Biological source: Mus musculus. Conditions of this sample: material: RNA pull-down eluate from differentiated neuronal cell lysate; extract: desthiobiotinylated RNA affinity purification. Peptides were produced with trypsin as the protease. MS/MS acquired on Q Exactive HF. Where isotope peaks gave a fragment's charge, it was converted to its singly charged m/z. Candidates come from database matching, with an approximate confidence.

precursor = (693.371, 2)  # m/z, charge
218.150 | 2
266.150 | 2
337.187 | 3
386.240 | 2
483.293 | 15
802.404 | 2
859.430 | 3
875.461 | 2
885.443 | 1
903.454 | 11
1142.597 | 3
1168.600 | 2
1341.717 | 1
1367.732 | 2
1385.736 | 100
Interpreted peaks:
218.15: y2
266.15: int. PPA
337.19: int. PPAA
386.24: y4
483.29: y5
802.40: b8
875.46: a9
885.44: b9-H2O
903.45: b9
1142.60: y12
1168.60: b12
1385.74: parent
Best candidate: SRTDSLAATPPAAK
Probability correct: 90%
PTMs: none; Molecular formula: C58H100N18O21; Calculated monoisotopic mass: 1384.7310 Da; From protein: Insulin receptor substrate 2 (Irs2, P81122); Position in protein: 339-352; Measured neutral mass: 1384.727 Da; Order taken from the database: S1-R2, T3-A8, P11-A12, A13-K14